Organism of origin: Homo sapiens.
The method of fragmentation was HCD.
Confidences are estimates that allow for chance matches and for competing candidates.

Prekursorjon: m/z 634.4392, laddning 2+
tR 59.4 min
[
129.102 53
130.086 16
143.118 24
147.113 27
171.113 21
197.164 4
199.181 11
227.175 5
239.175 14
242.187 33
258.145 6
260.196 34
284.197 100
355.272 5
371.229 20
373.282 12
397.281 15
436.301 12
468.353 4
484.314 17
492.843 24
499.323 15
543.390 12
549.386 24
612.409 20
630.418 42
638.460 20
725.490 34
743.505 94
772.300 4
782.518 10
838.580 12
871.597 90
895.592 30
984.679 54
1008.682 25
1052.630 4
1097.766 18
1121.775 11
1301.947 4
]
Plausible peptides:
#1 [+42.0106]-KLLKISGIILK (99%)
Modified residues: acetylation on the N-terminus; Matched intensity: 92%; Bond coverage: 10 of 10; Species: Homo sapiens; Stretches of unproven order: none
Peak identities:
129.102,y1-H2O
130.086,y1-NH3
143.118,a1
147.113,y1
171.113,b1
199.181,int LL-CO
227.175,int LL
242.187,y2-H2O
258.145,int ISG
260.196,y2
284.197,b2
355.272,y3-H2O
371.229,int ISGI
373.282,y3
397.281,b3
436.301,y8²⁺
468.353,y4-H2O
492.843,y9²⁺
543.390,y5
549.386,y10²⁺
612.409,y6-H2O
630.418,y6
638.460,b5
725.490,b6
743.505,y7
782.518,b7
871.597,y8
895.592,b8
984.679,y9
1008.682,b9
1097.766,y10
1121.775,b10